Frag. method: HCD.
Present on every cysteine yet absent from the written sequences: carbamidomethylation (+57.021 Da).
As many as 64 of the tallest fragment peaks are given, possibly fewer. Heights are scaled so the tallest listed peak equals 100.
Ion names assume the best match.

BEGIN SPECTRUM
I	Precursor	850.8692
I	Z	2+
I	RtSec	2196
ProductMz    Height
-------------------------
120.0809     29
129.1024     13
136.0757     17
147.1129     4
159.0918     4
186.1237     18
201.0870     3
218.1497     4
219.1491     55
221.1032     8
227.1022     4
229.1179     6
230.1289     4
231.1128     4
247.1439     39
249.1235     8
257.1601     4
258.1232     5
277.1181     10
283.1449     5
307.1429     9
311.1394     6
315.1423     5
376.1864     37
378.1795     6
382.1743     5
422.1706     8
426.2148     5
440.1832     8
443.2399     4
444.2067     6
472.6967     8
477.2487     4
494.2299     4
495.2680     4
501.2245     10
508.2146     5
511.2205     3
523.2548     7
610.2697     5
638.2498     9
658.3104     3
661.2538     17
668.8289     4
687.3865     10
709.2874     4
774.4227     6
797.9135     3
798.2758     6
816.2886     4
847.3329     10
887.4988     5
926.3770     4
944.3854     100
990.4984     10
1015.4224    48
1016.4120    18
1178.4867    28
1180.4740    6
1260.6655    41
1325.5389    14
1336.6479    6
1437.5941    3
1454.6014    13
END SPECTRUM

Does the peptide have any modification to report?
No.

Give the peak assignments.
120.0809  Imm-F
129.1024  y1-H2O
136.0757  Imm-Y
147.1129  y1
159.0918  Imm-W
219.1491  a2
229.1179  int(VE)
247.1439  b2
249.1235  int(EF-CO)
277.1181  int(EF)
283.1449  int(FY-CO)
307.1429  y2
311.1394  int(FY)
376.1864  b3
382.1743  int(FYA)
422.1706  int(EFY-H2O)
440.1832  int(EFY)
444.2067  y3
472.6967  y7++
501.2245  y4
508.2146  y8++
511.2205  int(EFYA)
523.2548  b4
638.2498  int(PWCGH)
661.2538  y5
798.2758  int(PWCGHC)
847.3329  y6
944.3854  y7
1015.4224  y8
1178.4867  y9
1454.6014  y11

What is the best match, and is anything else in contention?
- FVEFYAPWCGHCK [very high, 99%]

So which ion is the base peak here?
For m/z 944.3854, the assignment is y7: the last 7 residues (PWCGHCK), charge 1+.

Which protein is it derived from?
Protein disulfide-isomerase (P4HB, P07237), residues 389 to 401.

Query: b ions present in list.
b2, b3 and b4.

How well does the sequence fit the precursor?
The calculated m/z is 850.8711, so the error is -2.2 ppm.